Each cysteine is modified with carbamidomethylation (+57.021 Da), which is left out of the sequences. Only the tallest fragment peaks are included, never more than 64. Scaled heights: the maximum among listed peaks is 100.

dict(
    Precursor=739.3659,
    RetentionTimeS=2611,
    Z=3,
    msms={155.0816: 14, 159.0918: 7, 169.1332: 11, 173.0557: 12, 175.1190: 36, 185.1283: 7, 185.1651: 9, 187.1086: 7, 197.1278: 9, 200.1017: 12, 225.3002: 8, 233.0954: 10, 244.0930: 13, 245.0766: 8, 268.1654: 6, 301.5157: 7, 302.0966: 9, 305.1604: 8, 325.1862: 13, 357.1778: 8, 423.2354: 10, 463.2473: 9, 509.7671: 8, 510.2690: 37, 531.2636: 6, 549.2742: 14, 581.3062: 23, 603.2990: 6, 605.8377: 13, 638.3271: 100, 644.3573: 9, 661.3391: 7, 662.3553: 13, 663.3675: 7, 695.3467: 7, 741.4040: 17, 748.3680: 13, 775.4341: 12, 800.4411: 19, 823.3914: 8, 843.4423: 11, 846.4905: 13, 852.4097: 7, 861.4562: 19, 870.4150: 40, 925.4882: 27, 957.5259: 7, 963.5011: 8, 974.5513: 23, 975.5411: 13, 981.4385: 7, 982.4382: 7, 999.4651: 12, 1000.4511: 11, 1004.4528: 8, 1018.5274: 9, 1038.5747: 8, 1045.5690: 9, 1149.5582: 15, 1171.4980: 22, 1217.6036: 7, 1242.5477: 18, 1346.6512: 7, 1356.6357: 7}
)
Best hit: GAAPVQHSILAGDEMTGASTFR - 0.99
Chemical formula: C94H150N28O32S
Monoisotopic mass: 2215.0692 Da
Precursor error: +3.0 ppm
Bonds covered: 13 of 21
Precursor neutral mass: 2215.076 Da
Residues the ladder does not order: G1-A3, P4-H7, G12-D13, M15-T16, T20-F21
Peak annotations: y1 (175.1190), y3 (423.2354), y4 (510.2690), y5 (581.3062), y6 (638.3271), y8 (870.4150), y9 (999.4651), y11 (1171.4980), y12 (1242.5477), b3 (200.1017), b7 (661.3391), b8 (748.3680), b9 (861.4562), b10 (974.5513), b11 (1045.5690), b13 (1217.6036), b14 (1346.6512), y2-NH3 (305.1604), y8-H2O (852.4097), y9-H2O (981.4385), y9-NH3 (982.4382), b9-H2O (843.4423), b10-NH3 (957.5259), int PV-CO (169.1332), int GD (173.0557), int LA (185.1283), int PV (197.1278), int MT (233.0954), int AGD (244.0930), int DE (245.0766), int APV (268.1654), int GDE (302.0966), int PVQ (325.1862), int LAGD (357.1778), int PVQHS (549.2742)

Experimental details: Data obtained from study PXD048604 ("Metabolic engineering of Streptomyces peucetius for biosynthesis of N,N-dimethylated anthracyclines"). The sample under study is from Streptomyces peucetius subsp. caesius. Proteolysis: trypsin. Spectra were recorded on Q Exactive HF using HCD fragmentation.